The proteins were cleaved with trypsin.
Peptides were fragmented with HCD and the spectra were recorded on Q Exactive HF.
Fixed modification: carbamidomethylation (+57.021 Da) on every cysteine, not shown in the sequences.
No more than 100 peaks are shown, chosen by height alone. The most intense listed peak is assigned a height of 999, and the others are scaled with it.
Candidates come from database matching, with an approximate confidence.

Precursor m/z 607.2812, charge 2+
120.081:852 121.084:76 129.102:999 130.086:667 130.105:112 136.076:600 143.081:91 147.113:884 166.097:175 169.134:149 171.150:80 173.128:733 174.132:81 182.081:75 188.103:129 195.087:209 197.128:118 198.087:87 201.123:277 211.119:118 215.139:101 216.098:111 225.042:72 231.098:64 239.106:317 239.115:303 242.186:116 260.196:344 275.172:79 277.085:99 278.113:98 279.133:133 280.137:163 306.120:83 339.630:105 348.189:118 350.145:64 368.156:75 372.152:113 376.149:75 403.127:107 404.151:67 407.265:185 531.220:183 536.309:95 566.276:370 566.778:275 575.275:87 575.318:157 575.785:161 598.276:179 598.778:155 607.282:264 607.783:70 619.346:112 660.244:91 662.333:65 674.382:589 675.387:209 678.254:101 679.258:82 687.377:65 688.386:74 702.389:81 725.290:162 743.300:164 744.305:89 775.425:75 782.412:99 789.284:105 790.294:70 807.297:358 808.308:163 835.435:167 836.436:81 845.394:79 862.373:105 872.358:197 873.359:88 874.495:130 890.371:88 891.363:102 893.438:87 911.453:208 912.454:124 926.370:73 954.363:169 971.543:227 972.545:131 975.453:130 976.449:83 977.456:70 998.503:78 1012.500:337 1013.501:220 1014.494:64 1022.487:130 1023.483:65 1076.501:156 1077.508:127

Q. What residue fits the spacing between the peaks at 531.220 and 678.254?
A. A difference of 147.034 is observed; it matches methionine (M) with oxidation, residue mass 147.035.

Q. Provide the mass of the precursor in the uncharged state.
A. 1212.548 Da, the result of (m/z minus 1.00728) times 2.

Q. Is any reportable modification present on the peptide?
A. Yes - oxidation on M5.

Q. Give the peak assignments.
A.
ion	m/z
imm F	120.081
imm F 13C	121.084
y1-H2O+	129.102
y1-NH3+	130.086
y1-H2O+ 13C	130.105
imm Y	136.076
y1+	147.113
a2+	211.119
b2+	239.115
y2-H2O+	242.186
y2+	260.196
b5++	339.630
b3-H2O+	350.145
b3+	368.156
b6++	404.151
y3+	407.265
b4+	531.220
y4+	536.309
precursor-H2O++	598.276
precursor-H2O++ 13C	598.778
precursor++	607.282
precursor++ 13C	607.783
y5-CH4SO+	619.346
b5-H2O+	660.244
b5+	678.254
b5+ 13C	679.258
b6-CH4SO+	743.300
b6-CH4SO+ 13C	744.305
y6-CH4SO+	782.412
b6-H2O+	789.284
b6-H2O+ 13C	790.294
b6+	807.297
b7-CH4SO+	890.371
y7-CH4SO+	911.453
y7-CH4SO+ 13C	912.454
a7+	926.370
b7+	954.363
y7+	975.453
y7+ 13C	976.449
y7+ 13C2	977.456
y8-CH4SO+	1012.500
y8-CH4SO+ 13C	1013.501
y8+	1076.501
y8+ 13C	1077.508

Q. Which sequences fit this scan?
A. HTEYM[Oxidation]EFLK - 0.99

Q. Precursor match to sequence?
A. Theory gives m/z 607.2815; the error is then -0.5 ppm.